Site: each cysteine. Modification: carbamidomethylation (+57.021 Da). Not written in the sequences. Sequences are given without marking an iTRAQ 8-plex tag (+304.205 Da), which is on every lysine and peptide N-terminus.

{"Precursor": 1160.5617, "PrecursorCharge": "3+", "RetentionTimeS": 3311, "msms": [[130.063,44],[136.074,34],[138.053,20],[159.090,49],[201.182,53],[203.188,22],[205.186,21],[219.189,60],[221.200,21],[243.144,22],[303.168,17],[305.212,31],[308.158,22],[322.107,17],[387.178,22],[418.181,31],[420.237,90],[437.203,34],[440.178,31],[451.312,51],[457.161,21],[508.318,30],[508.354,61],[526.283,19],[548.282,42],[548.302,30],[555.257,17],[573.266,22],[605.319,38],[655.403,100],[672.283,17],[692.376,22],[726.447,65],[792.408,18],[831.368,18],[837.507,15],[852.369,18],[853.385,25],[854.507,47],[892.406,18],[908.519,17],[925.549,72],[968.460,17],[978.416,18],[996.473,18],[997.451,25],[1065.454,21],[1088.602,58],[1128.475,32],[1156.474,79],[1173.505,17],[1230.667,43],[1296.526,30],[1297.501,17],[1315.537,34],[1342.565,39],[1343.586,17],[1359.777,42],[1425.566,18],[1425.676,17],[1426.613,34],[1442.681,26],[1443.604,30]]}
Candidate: DQGSCGSCWTFSTTGALEAAYAQAFGK
Estimated confidence: confident, 99%
Modified residues: only the fixed ones; Theoretical neutral mass: 3478.6383 Da; Share of listed intensity explained: 49%; Cleavages seen: 14 of 26; Neutral mass: 3478.663 Da
Peak labels:
m/z 136.074: Imm-Y
m/z 159.090: Imm-W
m/z 305.212: tag ion
m/z 420.237: b1
m/z 437.203: internal-TFST
m/z 451.312: y1
m/z 548.302: b2
m/z 605.319: b3
m/z 655.403: y3
m/z 726.447: y4
m/z 792.408: y13-NH3(2+)
m/z 852.369: b5
m/z 854.507: y5
m/z 908.519: y6-NH3
m/z 925.549: y6
m/z 978.416: b7-H2O
m/z 1088.602: y7
m/z 1128.475: a8
m/z 1156.474: b8
m/z 1230.667: y9
m/z 1342.565: b9
m/z 1425.566: b10-H2O
m/z 1443.604: b10

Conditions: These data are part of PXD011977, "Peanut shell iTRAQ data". Material from Arachis hypogaea was analysed. Experimental condition: run type: fraction series; material: shell; extract: high-pH reversed-phase peptide fraction; itraq channels: mixed treatment conditions. Proteins were subjected to digestion with trypsin. Acquired on TripleTOF 5600.